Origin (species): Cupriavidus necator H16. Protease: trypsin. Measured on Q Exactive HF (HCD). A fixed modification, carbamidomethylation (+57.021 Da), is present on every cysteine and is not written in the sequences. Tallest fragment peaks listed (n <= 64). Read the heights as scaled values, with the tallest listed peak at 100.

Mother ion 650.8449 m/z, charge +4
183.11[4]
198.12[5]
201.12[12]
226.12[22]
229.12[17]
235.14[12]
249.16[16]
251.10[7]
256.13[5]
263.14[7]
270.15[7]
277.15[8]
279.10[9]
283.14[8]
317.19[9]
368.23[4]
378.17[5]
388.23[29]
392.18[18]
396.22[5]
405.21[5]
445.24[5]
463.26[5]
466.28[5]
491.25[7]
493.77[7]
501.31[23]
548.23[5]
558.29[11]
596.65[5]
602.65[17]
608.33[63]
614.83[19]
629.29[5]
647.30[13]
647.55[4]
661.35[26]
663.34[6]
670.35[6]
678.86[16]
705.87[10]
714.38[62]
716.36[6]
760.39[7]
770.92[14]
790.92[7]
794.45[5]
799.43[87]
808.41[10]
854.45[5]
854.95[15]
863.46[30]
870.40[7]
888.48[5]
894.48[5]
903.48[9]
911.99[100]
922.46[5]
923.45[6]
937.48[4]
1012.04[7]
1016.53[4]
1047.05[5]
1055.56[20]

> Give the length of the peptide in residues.
23 residues long.

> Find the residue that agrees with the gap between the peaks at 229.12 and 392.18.
The step is 163.06; tyrosine (Y) has residue mass 163.06 and matches it.

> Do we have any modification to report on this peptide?
None.

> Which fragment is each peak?
911.99: y16++; 799.43: y14++; 608.33: y16+++; 714.38: y12++; 863.46: y15++; 226.12: internal PQ; 1055.56: y19++; 614.83: y10++; 392.18: b3; 229.12: b2; 678.86: y11++; 854.95: y15-NH3++; 770.92: y13++; 647.30: b6-H2O; 201.12: a2; 235.14: internal YV-CO; 558.29: y9++; 705.87: y12-NH3++; 903.48: y16-NH3++; 279.10: internal DY; 283.14: internal PQG; 790.92: y14-NH3++; 493.77: y8++; 760.39: b7-H2O; 1012.04: y18++; 251.10: internal DY-CO; 263.14: internal YV; 491.25: b4; 670.35: y11-NH3++; 854.45: y15-H2O++; 396.22: internal LPQG; 1047.05: y19-NH3++; 378.17: internal DYV; 198.12: internal PQ-CO; 1016.53: b19-H2O++

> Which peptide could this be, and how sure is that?
IDYVSSLPQGIAQLELGQHGYRR, 99%
Likely also present: YLQGFGGDTSNFCIAAAR (3+, m/z 649.97): 277.15: b2; 317.19: y3; 388.23: y4; 405.21: b3; 501.31: y5; 661.35: y6; 808.41: y7; 922.46: y8